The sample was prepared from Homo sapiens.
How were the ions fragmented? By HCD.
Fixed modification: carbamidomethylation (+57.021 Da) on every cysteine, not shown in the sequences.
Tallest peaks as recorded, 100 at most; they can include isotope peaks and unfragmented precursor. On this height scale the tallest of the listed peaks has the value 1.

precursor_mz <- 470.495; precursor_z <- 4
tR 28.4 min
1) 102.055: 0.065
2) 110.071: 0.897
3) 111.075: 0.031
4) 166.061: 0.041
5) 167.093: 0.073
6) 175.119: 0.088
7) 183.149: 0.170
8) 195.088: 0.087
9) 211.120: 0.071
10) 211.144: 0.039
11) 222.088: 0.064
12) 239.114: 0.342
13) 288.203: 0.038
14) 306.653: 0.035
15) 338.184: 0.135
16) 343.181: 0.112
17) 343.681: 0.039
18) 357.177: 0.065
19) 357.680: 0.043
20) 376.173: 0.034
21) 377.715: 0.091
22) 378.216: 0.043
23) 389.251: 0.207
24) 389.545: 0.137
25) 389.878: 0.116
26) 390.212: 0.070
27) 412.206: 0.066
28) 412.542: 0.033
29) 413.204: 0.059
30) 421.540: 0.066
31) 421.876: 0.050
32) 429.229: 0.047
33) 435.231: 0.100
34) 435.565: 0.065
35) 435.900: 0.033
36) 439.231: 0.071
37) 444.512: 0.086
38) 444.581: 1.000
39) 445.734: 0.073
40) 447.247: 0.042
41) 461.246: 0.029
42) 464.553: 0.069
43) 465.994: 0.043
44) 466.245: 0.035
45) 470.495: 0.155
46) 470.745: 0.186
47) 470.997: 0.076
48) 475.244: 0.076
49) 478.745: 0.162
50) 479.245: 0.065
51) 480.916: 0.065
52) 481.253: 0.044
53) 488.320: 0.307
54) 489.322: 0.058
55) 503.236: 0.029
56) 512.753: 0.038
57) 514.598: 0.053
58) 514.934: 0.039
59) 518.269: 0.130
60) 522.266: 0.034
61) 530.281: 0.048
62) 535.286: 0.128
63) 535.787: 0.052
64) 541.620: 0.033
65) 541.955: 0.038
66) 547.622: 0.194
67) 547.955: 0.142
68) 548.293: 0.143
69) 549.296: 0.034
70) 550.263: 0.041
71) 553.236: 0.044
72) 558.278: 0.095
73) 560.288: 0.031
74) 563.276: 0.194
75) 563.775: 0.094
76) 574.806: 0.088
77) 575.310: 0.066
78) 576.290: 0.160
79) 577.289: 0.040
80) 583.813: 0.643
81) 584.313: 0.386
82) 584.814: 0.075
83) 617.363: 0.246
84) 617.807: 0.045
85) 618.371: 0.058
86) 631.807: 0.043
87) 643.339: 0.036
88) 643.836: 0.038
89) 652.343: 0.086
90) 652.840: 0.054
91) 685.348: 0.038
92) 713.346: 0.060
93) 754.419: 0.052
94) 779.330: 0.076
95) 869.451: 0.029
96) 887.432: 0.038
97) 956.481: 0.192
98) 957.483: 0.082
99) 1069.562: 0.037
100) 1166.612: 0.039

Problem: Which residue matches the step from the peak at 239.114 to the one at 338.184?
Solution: Gap 99.070: valine (V), residue mass 99.068.

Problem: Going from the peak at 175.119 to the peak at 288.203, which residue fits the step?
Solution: The step is 113.084; leucine or isoleucine (L/I) has residue mass 113.084 and matches it.

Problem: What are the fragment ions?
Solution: 102.055 E immonium | 110.071 H immonium | 111.075 H immonium iso1 | 175.119 y1 | 183.149 int PI-CO | 211.120 a2 | 211.144 int PI | 239.114 b2 | 288.203 y2 | 338.184 b3 | 357.177 b6++ | 357.680 b6++ iso1 | 376.173 int THH | 377.715 y6++ | 378.216 y6++ iso1 | 389.251 y3 | 389.545 y10+++ | 389.878 y10+++ iso1 | 390.212 y10+++ iso2 | 413.204 int PISD | 421.540 b11+++ | 421.876 b11+++ iso1 | 435.231 y7++ | 439.231 b4 | 464.553 b12+++ | 465.994 p-H2O++++ | 466.245 p-H2O++++ iso1 | 470.495 p++++ | 470.745 p++++ iso1 | 470.997 p++++ iso2 | 475.244 int HVTH | 478.745 y8++ | 479.245 y8++ iso1 | 480.916 y12+++ | 481.253 y12+++ iso1 | 488.320 y4 | 489.322 y4 iso1 | 514.598 y13+++ | 514.934 y13+++ iso1 | 535.286 y9++ | 535.787 y9++ iso1 | 547.622 y14+++ | 547.955 y14+++ iso1 | 548.293 a5 | 549.296 a5 iso1 | 550.263 int PISDH | 558.278 b5-H2O | 563.276 b10++ | 563.775 b10++ iso1 | 574.806 y10-H2O++ | 575.310 y10-H2O++ iso1 | 576.290 b5 | 577.289 b5 iso1 | 583.813 y10++ | 584.313 y10++ iso1 | 584.814 y10++ iso2 | 617.363 y5 | 618.371 y5 iso1 | 631.807 b11++ | 643.339 y11-H2O++ | 643.836 y11-NH3++ | 652.343 y11++ | 652.840 y11++ iso1 | 713.346 b6 | 754.419 y6 | 869.451 y7 | 956.481 y8 | 957.483 y8 iso1 | 1069.562 y9 | 1166.612 y10

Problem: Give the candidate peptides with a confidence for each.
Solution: THVTHHPISDHEVTLR [firm, 99%]

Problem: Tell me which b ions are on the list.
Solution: b2, b3, b4, b5, b6, b10, b11 and b12.

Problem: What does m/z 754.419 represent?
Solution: It is y6 at m/z 754.419: the last 6 residues (HEVTLR), charge 1+.

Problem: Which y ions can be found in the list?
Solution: y1, y2, y3, y4, y5, y6, y7, y8, y9, y10, y11, y12, y13 and y14.